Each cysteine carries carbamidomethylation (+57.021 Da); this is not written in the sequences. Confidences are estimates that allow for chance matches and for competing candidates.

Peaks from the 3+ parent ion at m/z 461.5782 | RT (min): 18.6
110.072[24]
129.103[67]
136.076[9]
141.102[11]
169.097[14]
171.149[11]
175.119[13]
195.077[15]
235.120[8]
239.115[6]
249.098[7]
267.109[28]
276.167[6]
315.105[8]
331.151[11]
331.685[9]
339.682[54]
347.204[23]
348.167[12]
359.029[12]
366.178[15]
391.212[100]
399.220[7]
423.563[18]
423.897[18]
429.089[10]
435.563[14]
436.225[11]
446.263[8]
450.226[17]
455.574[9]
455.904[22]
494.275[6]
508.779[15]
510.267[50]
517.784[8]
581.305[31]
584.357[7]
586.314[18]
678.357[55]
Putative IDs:
  NPHEVKPAYATR [99%]
PTMs: none
Chemical formula: C61H95N19O18
Monoisotopic mass: 1381.7102 Da
From protein: Prolyl hydroxylase EGLN2 (EGLN2, Q96KS0)
Location: 356-367
Precursor neutral mass: 1381.713 Da
Order not shown by the fragments: E4-K6
Fragment assignments:
110.072[24] (imm. H)
129.103[67] (n/a)
136.076[9] (imm. Y)
141.102[11] (internal PA-CO)
169.097[14] (internal PA)
171.149[11] (n/a)
175.119[13] (y1)
195.077[15] (b2-NH3)
235.120[8] (internal PH)
239.115[6] (internal HE-CO)
249.098[7] (internal HE-H2O)
267.109[28] (internal HE)
276.167[6] (y2)
315.105[8] (n/a)
331.151[11] (b3-H2O)
331.685[9] (n/a)
339.682[54] (y6²⁺)
347.204[23] (y3)
348.167[12] (internal HEV-H2O)
359.029[12] (n/a)
366.178[15] (internal HEV)
391.212[100] (y10³⁺)
399.220[7] (n/a)
423.563[18] (y11³⁺)
423.897[18] (y11³⁺ M+1)
429.089[10] (n/a)
435.563[14] (n/a)
436.225[11] (n/a)
446.263[8] (n/a)
450.226[17] (n/a)
455.574[9] (p-H2O³⁺)
455.904[22] (p-NH3³⁺)
494.275[6] (internal HEVK)
508.779[15] (y9-H2O²⁺)
510.267[50] (y4)
517.784[8] (y9²⁺)
581.305[31] (y5)
584.357[7] (n/a)
586.314[18] (y10²⁺)
678.357[55] (y6)

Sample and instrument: The specimen is from Homo sapiens. The enzyme used for digestion was trypsin. Precursors were fragmented using HCD.